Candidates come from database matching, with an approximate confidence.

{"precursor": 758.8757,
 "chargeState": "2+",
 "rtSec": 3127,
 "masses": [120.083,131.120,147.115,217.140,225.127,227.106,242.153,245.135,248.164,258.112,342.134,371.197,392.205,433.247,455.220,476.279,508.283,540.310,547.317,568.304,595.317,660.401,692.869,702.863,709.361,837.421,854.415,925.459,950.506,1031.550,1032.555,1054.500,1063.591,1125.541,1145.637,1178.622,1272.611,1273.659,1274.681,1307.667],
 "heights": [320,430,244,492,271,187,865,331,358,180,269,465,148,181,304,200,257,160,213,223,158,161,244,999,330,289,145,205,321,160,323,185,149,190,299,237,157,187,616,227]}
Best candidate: MLFAEAMQSPYTK - 0.99
Modifications: none; Theoretical neutral mass: 1515.7102 Da; Explained intensity: 27%; Backbone bonds with an ion: 9 of 12; Measured neutral mass: 1515.737 Da
Fragment annotation: 217.140 is a2, 248.164 is y2, 245.135 is b2, 120.083 is imm. F, 508.283 is y4, 147.115 is y1, 925.459 is y8, 1125.541 is y10, 1054.500 is y9, 595.317 is y5, 1272.611 is y11, 392.205 is b3, 854.415 is y7
Likely also present: IPEDLLQFEGQTK (2+, m/z 759.41): 433.247 is y4, 455.220 is b4, 568.304 is b5, 709.361 is y6, 837.421 is y7, 950.506 is y8, 1063.591 is y9, 1178.622 is y10, 1307.667 is y11

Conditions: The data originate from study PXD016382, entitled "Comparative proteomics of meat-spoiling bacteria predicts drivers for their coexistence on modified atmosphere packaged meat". Conditions of this sample: material: bacterial cells; medium: meat simulation medium; time: exponential growth phase. Enzyme used for proteolysis: trypsin. Fragmentation: HCD; instrument: Q Exactive HF-X.